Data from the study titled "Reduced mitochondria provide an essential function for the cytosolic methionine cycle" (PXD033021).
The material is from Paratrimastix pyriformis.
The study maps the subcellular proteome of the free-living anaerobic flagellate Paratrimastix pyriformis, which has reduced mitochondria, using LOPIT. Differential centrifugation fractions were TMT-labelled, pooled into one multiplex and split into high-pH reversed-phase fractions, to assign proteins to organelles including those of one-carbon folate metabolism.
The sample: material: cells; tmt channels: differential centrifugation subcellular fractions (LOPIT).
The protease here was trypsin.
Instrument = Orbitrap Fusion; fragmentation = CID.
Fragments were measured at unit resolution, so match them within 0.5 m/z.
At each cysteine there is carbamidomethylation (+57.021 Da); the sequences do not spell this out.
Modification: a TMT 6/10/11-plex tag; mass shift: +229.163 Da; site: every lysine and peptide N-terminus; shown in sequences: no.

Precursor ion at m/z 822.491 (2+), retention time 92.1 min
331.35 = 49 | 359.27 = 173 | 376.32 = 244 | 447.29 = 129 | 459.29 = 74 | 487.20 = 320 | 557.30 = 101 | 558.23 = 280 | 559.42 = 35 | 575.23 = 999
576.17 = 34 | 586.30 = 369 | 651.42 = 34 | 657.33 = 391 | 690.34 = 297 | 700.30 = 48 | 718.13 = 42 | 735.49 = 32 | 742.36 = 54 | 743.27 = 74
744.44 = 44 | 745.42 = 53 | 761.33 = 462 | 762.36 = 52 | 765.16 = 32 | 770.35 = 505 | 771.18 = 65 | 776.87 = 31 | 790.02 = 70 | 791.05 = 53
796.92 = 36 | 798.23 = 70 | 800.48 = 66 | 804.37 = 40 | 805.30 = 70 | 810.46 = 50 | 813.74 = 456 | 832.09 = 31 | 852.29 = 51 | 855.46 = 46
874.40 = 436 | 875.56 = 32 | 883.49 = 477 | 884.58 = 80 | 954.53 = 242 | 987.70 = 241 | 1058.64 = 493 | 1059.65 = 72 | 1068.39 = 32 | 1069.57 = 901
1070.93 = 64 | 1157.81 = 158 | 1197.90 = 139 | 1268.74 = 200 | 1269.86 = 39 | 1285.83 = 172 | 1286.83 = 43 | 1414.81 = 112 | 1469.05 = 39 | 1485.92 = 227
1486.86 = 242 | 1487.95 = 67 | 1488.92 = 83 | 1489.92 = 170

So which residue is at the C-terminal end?
It is lysine (K).

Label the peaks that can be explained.
y1: 376.32
y2: 447.29
y3: 575.23
y4: 690.34
y5: 761.33
y6: 874.40
y7: 987.70
y8: 1058.64
y9: 1157.81
y10: 1285.83
b1: 359.27
b2: 487.20
b3: 586.30
b4: 657.33
b5: 770.35
b6: 883.49
b7: 954.53
b8: 1069.57
b9: 1197.90
b10: 1268.74
y3-H2O: 557.30
y5-H2O: 743.27
a1: 331.35
a2: 459.29
a5: 742.36
a6: 855.46
a3 or y3-NH3: 558.23
prec-H2O²⁺: 813.74
y3+i: 576.17
y5+i: 762.36
b5+i: 771.18
y6+i: 875.56
b6+i: 884.58
y8+i: 1059.65
b10+i: 1269.86
y10+i: 1286.83

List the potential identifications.
EQVALLADQAK (very strong, 99%)